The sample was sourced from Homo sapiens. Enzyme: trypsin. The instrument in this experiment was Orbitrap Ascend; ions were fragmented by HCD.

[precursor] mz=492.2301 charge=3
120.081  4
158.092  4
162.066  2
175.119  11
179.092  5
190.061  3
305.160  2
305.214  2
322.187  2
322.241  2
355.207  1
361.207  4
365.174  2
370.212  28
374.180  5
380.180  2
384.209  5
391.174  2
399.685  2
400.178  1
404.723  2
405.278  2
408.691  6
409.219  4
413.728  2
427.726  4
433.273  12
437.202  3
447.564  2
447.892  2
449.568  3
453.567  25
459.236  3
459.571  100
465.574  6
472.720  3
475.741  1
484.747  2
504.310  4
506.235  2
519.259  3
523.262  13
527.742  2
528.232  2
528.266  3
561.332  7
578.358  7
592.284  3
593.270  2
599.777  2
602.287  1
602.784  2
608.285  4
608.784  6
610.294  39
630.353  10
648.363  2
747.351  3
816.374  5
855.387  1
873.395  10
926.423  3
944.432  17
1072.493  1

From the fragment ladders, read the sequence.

Neutral precursor mass: 1473.668 Da, from m/z 492.2301 at charge 3+.

From a start of water plus a proton (19.018), the y ions read from the C-terminal end:
y1 175.119: +156.101 = R
y2 322.187: +147.068 = F
y3 409.219: +87.032 = S
y4 523.262: +114.043 = N
y5 610.294: +87.032 = S
y6 747.351: +137.057 = H
Interval from the last y ion to the full peptide (MH+): 727.32 = residues not identified by this step

b ladder (N-terminus first), start = proton (1.007):
b1 433.273: +432.266 = Q with the terminal +304.21
b2 504.310: +71.037 = A
b3 561.332: +57.022 = G

From b 561.332, y 747.351 and the neutral mass: 167.00 = S(+79.97)

The assignment is (+304.21)-QAGS(+79.97)HSNSFR, and calculation gives its mass as 1473.669 Da.

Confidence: 99%
Interpreted peaks: [(459.571, "prec-H3PO4+++"), (610.294, "y5+"), (944.432, "y9-H3PO4+"), (523.262, "y4+"), (433.273, "b1+"), (175.119, "y1+"), (873.395, "y8-H3PO4+"), (630.353, "b4-H3PO4+"), (561.332, "b3+"), (408.691, "y7-H3PO4++"), (384.209, "b5-H3PO4++"), (816.374, "y7-H3PO4+"), (374.180, "y6++"), (120.081, "immonium F"), (409.219, "y3+"), (504.310, "b2+"), (158.092, "y1-NH3+"), (427.726, "b6-H3PO4++"), (747.351, "y6+"), (472.720, "y9-H3PO4++"), (528.266, "b8-H3PO4++"), (437.202, "y8-H3PO4++"), (592.284, "y5-H2O+"), (484.747, "b7-H3PO4++"), (365.174, "y6-H2O++"), (322.187, "y2+"), (405.278, "a1+"), (305.214, "cleaved tag"), (506.235, "y4-NH3+"), (305.160, "y2-NH3+"), (593.270, "y5-NH3+")]